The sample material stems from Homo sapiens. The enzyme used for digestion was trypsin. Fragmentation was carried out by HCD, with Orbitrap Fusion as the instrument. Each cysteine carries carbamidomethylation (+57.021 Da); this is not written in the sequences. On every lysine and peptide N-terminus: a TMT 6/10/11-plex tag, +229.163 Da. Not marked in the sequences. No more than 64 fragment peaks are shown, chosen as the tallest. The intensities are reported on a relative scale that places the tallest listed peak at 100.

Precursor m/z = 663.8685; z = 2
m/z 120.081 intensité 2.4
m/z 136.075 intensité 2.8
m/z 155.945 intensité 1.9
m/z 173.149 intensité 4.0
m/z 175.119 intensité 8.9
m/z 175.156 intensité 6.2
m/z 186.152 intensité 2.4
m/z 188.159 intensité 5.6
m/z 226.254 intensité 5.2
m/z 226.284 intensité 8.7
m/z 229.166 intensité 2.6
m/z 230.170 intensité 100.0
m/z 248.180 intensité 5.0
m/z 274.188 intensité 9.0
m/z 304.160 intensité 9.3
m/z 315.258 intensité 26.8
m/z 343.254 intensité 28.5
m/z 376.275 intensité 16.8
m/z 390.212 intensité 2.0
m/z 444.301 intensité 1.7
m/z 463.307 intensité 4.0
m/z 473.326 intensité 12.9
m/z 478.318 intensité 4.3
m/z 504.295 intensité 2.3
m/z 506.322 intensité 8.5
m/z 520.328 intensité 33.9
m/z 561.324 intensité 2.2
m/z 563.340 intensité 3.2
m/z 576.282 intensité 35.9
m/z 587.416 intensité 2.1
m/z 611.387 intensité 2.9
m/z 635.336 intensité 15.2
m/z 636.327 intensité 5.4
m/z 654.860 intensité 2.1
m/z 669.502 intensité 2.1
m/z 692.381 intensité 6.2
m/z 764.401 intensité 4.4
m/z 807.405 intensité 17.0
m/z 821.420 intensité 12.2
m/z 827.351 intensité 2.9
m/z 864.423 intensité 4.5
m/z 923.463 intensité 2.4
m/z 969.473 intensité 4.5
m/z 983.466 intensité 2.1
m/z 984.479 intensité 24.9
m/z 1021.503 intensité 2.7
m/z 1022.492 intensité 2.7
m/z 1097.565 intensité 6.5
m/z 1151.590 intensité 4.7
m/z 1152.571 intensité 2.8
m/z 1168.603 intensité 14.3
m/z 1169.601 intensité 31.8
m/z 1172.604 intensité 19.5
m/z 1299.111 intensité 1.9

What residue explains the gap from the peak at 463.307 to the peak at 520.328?
The residue matching the gap of 57.021 is glycine (G), residue mass 57.021.

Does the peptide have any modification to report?
Yes. Modification entry: deamidation on N5.

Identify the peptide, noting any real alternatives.
IYGEN[Deamidated]GSK
Assignment confidence: 0.99

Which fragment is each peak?
- 230.17: cleaved tag
- 520.33: y3
- 343.25: b1
- 315.26: a1
- 984.48: y7
- 807.41: b5
- 376.28: y1
- 821.42: y6
- 506.32: b2
- 692.38: b4
- 864.42: b6
- 764.40: y5
- 478.32: a2
- 463.31: y2
- 563.34: b3
- 136.08: Y immonium
- 654.86: p-18^2

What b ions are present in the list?
b1, b2, b3, b4, b5 and b6.

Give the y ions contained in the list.
y1, y2, y3, y5, y6 and y7.